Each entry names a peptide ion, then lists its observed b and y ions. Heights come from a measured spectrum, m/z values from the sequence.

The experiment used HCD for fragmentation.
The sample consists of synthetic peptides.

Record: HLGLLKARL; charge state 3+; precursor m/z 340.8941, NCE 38
132.102 15 y1
251.150 100 b2
288.203 9 y2
308.172 84 b3
359.240 73 y3
421.256 26 b4
487.335 72 y4
600.419 21 y5
770.525 10 y7

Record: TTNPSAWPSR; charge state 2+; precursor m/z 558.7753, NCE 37
175.119 5 y1
203.103 12 b2
262.151 2 y2
317.146 1 b3
359.204 44 y3
400.706 14 y7^2
457.728 1 y8^2
545.283 22 y4
616.320 24 y5
703.352 28 y6
800.405 100 y7
914.448 26 y8

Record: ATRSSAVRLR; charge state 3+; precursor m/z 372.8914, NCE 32
173.092 7 b2
175.119 100 y1
288.203 19 y2
329.193 37 b3
351.224 11 y6^2
394.741 49 y7^2
415.236 12 b8^2
503.257 23 b5
574.294 36 b6
673.363 6 b7

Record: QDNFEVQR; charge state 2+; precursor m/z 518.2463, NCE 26
175.119 28 y1
244.093 20 b2
303.178 55 y2
339.682 4 y5^2
358.136 7 b3
396.704 3 y6^2
402.246 85 y3
505.204 4 b4
531.289 100 y4
634.247 1 b5
678.357 43 y5
733.315 1 b6
792.400 58 y6
907.427 26 y7

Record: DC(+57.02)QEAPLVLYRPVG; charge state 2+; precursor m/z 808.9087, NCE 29
272.160 7 y3
276.065 17 b2
404.123 13 b3
428.262 12 y4
507.311 3 y9^2
533.166 23 b4
542.829 1 y10^2
591.325 15 y5
604.203 15 b5
671.380 1 y12^2
701.256 1 b6
704.409 35 y6
751.395 1 y13^2
803.477 11 y7
814.340 2 b7
913.408 5 b8
916.561 4 y8
1013.614 100 y9
1026.492 2 b9
1084.651 25 y10
1213.694 12 y11
1341.753 5 y12
1345.657 3 b11

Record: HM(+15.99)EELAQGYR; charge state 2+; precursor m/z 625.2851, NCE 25
175.119 9 y1
285.102 66 b2
338.182 3 y2
395.204 13 y3
414.144 9 b3
523.262 12 y4
543.187 12 b4
556.756 49 y9^2
594.299 25 y5
656.271 11 b5
707.383 19 y6
727.308 5 b6
836.426 24 y7
855.367 8 b7
912.388 3 b8
965.469 100 y8
1075.451 5 b9
1112.504 55 y9

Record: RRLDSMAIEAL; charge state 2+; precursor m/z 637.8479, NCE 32
132.102 20 y1
203.139 16 y2
380.200 11 b6^2
415.719 29 b7^2
472.261 27 b8^2
536.782 100 b9^2
541.320 22 b4
572.301 40 b10^2
628.353 7 b5
830.430 9 b7
943.514 9 b8

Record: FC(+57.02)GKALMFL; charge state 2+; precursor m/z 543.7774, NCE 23
132.102 47 y1
279.170 87 y2
308.106 42 b2
365.128 3 b3
404.696 17 b7^2
410.211 4 y3
470.243 9 y8^2
478.230 24 b8^2
493.223 5 b4
564.260 4 b5
677.344 24 b6
722.427 4 y6
779.448 76 y7
808.384 100 b7
939.479 21 y8
955.453 43 b8

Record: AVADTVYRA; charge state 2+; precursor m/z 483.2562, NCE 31
171.113 41 b2
409.219 7 y3
508.288 9 y4
609.336 31 y5
724.362 34 y6
795.400 100 y7

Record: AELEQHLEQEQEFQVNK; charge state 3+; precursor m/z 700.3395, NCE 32
147.113 21 y1
201.087 100 b2
261.156 60 y2
314.171 11 b3
318.179 2 y5^2
360.224 34 y3
411.211 3 b7^2
443.214 4 b4
475.733 3 b8^2
488.283 18 y4
539.762 4 b9^2
604.283 6 b10^2
635.351 41 y5
668.312 3 b11^2
708.331 12 b6
732.834 4 b12^2
764.394 30 y6
764.873 17 y12^2
821.415 14 b7
828.902 3 y13^2
892.452 21 y7
893.424 14 y14^2
949.966 25 y15^2
950.458 48 b8
1014.487 5 y16^2
1021.495 13 y8
1078.516 10 b9
1149.553 6 y9
1207.559 8 b10
1278.596 9 y10
1335.618 2 b11
1391.680 8 y11
1528.739 2 y12

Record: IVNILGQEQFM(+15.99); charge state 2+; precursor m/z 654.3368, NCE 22
166.053 100 y1
213.160 12 b2
313.122 65 y2
327.203 42 b3
440.287 73 b4
441.180 14 y3
553.371 48 b5
570.223 37 y4
610.392 8 b6
698.281 10 y5
738.451 26 b7
755.303 98 y6
867.493 8 b8
868.387 49 y7
981.471 16 y8
995.552 22 b9
1095.514 12 y9
1142.620 45 b10